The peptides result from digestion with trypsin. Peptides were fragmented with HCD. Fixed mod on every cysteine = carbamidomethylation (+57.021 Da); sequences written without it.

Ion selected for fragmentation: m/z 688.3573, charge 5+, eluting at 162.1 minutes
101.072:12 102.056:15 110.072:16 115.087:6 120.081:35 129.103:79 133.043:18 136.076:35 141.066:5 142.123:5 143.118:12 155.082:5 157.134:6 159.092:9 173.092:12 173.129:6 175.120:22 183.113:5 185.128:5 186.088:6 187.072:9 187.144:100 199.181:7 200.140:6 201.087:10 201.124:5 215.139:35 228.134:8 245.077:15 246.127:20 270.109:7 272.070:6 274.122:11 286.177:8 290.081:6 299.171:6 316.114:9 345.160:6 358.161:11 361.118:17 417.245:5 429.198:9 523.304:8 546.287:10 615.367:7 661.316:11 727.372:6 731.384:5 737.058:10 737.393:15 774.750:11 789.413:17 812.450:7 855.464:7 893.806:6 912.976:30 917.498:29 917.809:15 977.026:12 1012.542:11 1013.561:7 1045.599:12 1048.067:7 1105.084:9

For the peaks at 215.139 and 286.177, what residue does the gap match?
It works out to 71.038, which fits alanine (A) (residue mass 71.037).

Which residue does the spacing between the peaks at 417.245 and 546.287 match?
It works out to 129.042, which fits glutamate (E) (residue mass 129.043).

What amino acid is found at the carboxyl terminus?
Arginine, R.

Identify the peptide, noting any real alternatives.
TIAECLADELINAAKGSSNSYAIKKKDELER (secure, 99%)

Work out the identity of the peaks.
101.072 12 none
102.056 15 immonium E
110.072 16 none
115.087 6 none
120.081 35 none
129.103 79 none
133.043 18 immonium C(cam)
136.076 35 immonium Y
141.066 5 none
142.123 5 none
143.118 12 none
155.082 5 none
157.134 6 int. IA-CO
159.092 9 none
173.092 12 int. AE-CO
173.129 6 none
175.120 22 y1
183.113 5 none
185.128 5 int. IA
186.088 6 int. NA
187.072 9 int. AD
187.144 100 a2
199.181 7 none
200.140 6 int. AK
201.087 10 int. AE
201.124 5 none
215.139 35 b2
228.134 8 int. IN
245.077 15 int. DE
246.127 20 int. CL-CO
270.109 7 none
272.070 6 int. EC-H2O
274.122 11 int. CL
286.177 8 b3
290.081 6 int. EC
299.171 6 int. INA
316.114 9 int. ADE
345.160 6 int. CLA
358.161 11 int. DEL
361.118 17 int. AEC
417.245 5 y3
429.198 9 int. LADE
523.304 8 y8++
546.287 10 y4
615.367 7 y10++
661.316 11 y5
727.372 6 none
731.384 5 none
737.058 10 y20+++
737.393 15 y20+++ isotope
774.750 11 y21+++
789.413 17 y6
812.450 7 y22+++
855.464 7 y23+++
893.806 6 y24+++
912.976 30 y16++
917.498 29 y7
917.809 15 none
977.026 12 y17++
1012.542 11 y18++
1013.561 7 none
1045.599 12 y8
1048.067 7 y19++
1105.084 9 y20++

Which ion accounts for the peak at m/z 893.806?
Peak at m/z 893.806, assigned y24+++: the last 24 residues (DELINAAKGSSNSYAIKKKDELER), charge 3+.

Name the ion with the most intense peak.
m/z: 187.144 | Ion: a2 | Description: the first 2 residues (TI), charge 1+, minus CO